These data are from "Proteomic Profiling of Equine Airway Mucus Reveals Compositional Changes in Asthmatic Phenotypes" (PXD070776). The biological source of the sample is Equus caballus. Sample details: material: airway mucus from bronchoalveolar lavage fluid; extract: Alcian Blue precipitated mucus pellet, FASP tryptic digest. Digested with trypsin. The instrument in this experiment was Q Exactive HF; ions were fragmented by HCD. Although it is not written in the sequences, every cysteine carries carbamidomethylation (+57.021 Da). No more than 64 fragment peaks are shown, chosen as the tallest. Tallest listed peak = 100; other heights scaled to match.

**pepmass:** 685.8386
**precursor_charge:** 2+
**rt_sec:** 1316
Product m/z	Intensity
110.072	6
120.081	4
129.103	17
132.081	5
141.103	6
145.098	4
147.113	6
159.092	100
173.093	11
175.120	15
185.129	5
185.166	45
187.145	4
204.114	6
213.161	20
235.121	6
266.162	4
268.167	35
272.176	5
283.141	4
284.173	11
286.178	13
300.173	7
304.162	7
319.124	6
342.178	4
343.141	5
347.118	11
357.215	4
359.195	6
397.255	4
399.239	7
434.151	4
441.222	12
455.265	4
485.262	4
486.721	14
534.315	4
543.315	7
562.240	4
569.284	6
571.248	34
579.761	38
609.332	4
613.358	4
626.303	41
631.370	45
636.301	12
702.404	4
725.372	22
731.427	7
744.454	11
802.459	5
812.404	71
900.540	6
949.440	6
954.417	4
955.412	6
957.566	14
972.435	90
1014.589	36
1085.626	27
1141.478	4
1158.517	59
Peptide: VLWCSVGQHER (99%)
PTMs: only the fixed ones | Calculated mass: 1369.6561 Da | Precursor mass error: +4.8 ppm | Intensity explained: 65% | Organism: Equus caballus | Residues the ladder does not order: none
Marked peaks:
110.072: immonium H
159.092: immonium W
175.120: y1
185.166: a2
213.161: b2
272.176: internal LW-CO
300.173: internal LW
304.162: y2
319.124: internal WC-CO
347.118: internal WC
399.239: b3
434.151: internal WCS
441.222: y3
486.721: y8++
569.284: y4
571.248: y9-NH3++
579.761: y9++
626.303: y5
636.301: y10++
725.372: y6
812.404: y7
954.417: y8-H2O
955.412: y8-NH3
972.435: y8
1141.478: y9-NH3
1158.517: y9